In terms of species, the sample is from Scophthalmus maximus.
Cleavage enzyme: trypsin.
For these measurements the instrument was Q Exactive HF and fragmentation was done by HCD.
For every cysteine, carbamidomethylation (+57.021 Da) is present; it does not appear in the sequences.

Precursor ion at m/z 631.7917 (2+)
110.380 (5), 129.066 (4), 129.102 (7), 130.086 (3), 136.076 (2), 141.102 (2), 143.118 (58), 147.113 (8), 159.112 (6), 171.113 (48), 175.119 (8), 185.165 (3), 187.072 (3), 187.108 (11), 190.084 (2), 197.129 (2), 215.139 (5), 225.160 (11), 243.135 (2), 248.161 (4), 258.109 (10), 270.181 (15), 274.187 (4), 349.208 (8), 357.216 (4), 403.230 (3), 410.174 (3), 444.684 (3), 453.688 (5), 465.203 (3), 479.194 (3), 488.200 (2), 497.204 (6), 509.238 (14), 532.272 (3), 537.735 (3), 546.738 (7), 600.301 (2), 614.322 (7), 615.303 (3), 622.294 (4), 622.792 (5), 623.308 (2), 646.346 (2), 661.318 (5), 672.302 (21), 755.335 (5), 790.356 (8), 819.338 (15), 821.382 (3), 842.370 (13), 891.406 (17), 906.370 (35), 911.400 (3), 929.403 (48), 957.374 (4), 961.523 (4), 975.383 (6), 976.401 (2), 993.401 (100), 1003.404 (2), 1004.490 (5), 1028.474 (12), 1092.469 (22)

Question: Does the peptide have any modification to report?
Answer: Affirmative: oxidation on M6.

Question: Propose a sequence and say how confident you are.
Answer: GLVSSM[Oxidation]YCTTK (prob. 0.99)

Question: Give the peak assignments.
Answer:
129.102 → y1-H2O
130.086 → y1-NH3
136.076 → imm(Y)
143.118 → a2
147.113 → y1
159.112 → internal-VS-CO
171.113 → b2
187.108 → internal-VS
248.161 → y2
270.181 → b3
349.208 → y3
357.216 → b4
410.174 → y6++
444.684 → y7-H2O++
453.688 → y7++
465.203 → y8-CH4SO++
488.200 → y8-H2O++
497.204 → y8++
509.238 → y4
537.735 → y9-H2O++
546.738 → y9++
622.792 → prec-H2O++
672.302 → y5
755.335 → y6-CH4SO
819.338 → y6
842.370 → y7-CH4SO
906.370 → y7
929.403 → y8-CH4SO
975.383 → y8-H2O
993.401 → y8
1028.474 → y9-CH4SO
1092.469 → y9

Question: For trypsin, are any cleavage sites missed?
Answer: There are none.

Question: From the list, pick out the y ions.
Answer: y1, y2, y3, y4, y5, y6, y7, y8 and y9.

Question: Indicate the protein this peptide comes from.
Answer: Perilipin (plin2, A0A8D3CW46), residues 40 to 50; number of other genes with the same peptide: 4.